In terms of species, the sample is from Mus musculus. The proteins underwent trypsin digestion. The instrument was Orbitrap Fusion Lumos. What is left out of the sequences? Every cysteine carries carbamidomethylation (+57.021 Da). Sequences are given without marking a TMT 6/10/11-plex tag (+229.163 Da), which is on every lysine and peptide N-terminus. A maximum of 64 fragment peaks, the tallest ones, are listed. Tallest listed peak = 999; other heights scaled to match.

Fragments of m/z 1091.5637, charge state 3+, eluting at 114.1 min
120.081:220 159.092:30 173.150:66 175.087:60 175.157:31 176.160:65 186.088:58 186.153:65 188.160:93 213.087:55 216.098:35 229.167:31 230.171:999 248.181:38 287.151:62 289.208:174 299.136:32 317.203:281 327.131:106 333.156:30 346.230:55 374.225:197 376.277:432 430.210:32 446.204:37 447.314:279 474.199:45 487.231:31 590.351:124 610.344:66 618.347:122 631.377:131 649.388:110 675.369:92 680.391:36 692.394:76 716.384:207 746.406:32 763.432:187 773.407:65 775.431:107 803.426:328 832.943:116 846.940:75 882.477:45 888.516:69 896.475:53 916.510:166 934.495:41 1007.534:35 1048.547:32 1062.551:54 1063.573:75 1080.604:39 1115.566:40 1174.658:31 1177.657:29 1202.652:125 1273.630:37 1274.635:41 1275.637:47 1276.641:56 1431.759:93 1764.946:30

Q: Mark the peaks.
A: y1 +K = 376.28, y2 +A = 447.31, y3 +W[Oxidation] = 649.39, y4 +N = 763.43, y6 +GN = 934.50, y8 +GA = 1062.55, b1 +S = 317.20, b2 +G = 374.23, b4 +PF = 618.35, b5 +G = 675.37, b6 +Q = 803.43, b7 +I = 916.51, b8 +F = 1063.57, b9^2+ +R = 610.34, b11 +PD = 1431.76, b11^2+ = 716.38, b12^2+ +N = 773.41, b13^2+ +F = 846.94, b14^2+ +V = 896.48, y3-H2O = 631.38, y4-NH3 = 746.41, b9-NH3 = 1202.65, a1 = 289.21, a2 = 346.23, a4 = 590.35, a6 = 775.43, a7 = 888.52, internal GQ = 186.09, internal PD = 213.09, internal QS = 216.10, internal PDN = 327.13, internal FGQ = 333.16, internal PFGQ = 430.21, internal PDNF = 474.20, F immonium = 120.08, W immonium = 159.09, cleaved tag = 230.17

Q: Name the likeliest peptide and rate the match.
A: SGPFGQIFRPDNFVFGQSGAGNNW[Oxidation]AK
Estimated probability: 90%
Other contenders: none

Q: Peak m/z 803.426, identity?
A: m/z 803.426, ion b6, the first 6 residues (SGPFGQ), charge 1+.

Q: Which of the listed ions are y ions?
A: y1, y2, y3, y4, y6 and y8.